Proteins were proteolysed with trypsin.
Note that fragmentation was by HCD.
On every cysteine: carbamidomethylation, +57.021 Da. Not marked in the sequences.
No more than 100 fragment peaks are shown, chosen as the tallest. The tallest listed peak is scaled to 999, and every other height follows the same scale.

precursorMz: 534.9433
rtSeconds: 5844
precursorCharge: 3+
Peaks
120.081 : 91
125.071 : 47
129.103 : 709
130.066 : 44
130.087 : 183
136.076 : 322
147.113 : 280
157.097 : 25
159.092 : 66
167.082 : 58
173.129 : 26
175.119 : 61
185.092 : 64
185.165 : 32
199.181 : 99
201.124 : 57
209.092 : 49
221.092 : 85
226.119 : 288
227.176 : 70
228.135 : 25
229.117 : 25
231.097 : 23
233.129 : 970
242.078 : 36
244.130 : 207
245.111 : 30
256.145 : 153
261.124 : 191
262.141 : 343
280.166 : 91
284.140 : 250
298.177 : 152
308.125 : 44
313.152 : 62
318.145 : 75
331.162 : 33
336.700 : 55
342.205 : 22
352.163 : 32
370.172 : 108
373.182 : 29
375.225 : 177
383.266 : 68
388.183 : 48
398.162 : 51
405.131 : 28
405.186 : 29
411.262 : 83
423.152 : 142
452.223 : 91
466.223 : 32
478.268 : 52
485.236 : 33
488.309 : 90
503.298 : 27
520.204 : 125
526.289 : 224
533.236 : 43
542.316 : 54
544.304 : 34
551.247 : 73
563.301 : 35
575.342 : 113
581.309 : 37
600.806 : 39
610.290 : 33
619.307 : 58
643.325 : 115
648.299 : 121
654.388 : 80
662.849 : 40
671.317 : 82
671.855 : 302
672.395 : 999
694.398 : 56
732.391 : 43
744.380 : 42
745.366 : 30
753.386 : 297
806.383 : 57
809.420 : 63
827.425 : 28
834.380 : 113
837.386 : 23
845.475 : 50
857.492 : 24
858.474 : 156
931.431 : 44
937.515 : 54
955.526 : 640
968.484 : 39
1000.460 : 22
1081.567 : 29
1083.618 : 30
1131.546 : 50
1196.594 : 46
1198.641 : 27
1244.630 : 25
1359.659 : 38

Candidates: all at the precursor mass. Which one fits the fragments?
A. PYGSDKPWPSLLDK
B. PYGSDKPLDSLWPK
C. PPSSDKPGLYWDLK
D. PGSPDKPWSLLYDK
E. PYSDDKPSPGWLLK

A: PYGSDKPWPSLLDK.

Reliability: 99%
Identified fragments: {"129.103": "y1-H2O", "130.087": "y1-NH3", "136.076": "Imm-Y", "147.113": "y1", "157.097": "PS-CO internal", "159.092": "Imm-W", "167.082": "PS-H2O internal", "173.129": "SL-CO internal", "185.092": "PS internal", "199.181": "LL-CO internal", "201.124": "SL internal", "221.092": "YG internal", "227.176": "LL internal", "229.117": "LD internal", "233.129": "a2", "244.130": "y2-H2O", "245.111": "y2-NH3", "256.145": "PW-CO internal", "261.124": "b2", "262.141": "y2", "280.166": "PSL-H2O internal", "284.140": "PW internal", "298.177": "PSL internal", "308.125": "YGS internal", "313.152": "SDK-H2O internal", "318.145": "b3", "331.162": "SDK internal", "336.700": "y6(2+)", "342.205": "LLD internal", "373.182": "b7(2+)", "375.225": "y3", "388.183": "GSDK internal", "411.262": "PSLL internal", "423.152": "YGSD internal", "466.223": "b8(2+)", "478.268": "y8(2+)", "488.309": "y4", "520.204": "b5", "526.289": "PSLLD internal", "542.316": "y9(2+)", "575.342": "y5", "581.309": "PWPSL internal", "648.299": "b6", "654.388": "y6-H2O", "662.849": "y12-H2O(2+)", "671.855": "y12(2+)", "672.395": "y6", "694.398": "PWPSLL internal", "744.380": "y13-H2O(2+)", "753.386": "y13(2+)", "858.474": "y7", "931.431": "b8", "937.515": "y8-H2O", "955.526": "y8", "1083.618": "y9", "1198.641": "y10"}